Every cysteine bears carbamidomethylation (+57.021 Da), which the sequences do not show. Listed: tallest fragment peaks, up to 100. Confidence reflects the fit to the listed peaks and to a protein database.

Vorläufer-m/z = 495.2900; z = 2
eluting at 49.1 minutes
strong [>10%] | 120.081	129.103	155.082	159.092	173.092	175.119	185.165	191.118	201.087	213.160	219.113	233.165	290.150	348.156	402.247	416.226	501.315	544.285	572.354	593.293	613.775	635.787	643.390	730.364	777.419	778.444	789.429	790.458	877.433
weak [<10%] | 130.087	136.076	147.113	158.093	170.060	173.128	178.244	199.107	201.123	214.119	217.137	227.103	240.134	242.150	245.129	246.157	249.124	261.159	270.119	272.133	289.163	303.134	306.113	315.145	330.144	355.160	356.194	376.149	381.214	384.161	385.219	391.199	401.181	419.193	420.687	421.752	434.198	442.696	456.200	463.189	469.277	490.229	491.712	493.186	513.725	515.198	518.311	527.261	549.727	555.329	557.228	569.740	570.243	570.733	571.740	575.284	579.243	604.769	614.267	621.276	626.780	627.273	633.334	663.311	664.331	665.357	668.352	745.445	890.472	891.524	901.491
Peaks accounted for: imm. F (120.08) | a2+ (185.17) | y5+ (593.29) | b2+ (213.16) | y1-H2O+ (129.10) | y7+ (777.42) | y1+ (147.11) | y6+ (664.33) | y5-H2O+ (575.28) | y3+ (381.21) | y1-NH3+ (130.09)
Best candidate: IVIAPDSFK
Posterior probability: 0.90
Modifications: none
Theoretical neutral mass: 988.5593 Da
Precursor mass error: +6.2 ppm
Intensity explained: 16%
Backbone bonds with an ion: 5 of 8
Neutral mass: 988.565 Da
Looks chimeric with: AEFAAVLNR, charge 2, m/z 495.77; its peaks: y1+ (175.12) | b2+ (201.09) | y2+ (289.16) | b3+ (348.16) | y3+ (402.25) | b4+ (419.19) | b5+ (490.23) | y4+ (501.32) | y5+ (572.35) | y6+ (643.39) | y7+ (790.46)

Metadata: The sample under study is from Moorella thermoacetica ATCC 39073. Experimental condition: strain: ATCC 39073. The proteins were cleaved with trypsin. Acquisition details: instrument Orbitrap Fusion Lumos, fragmentation HCD.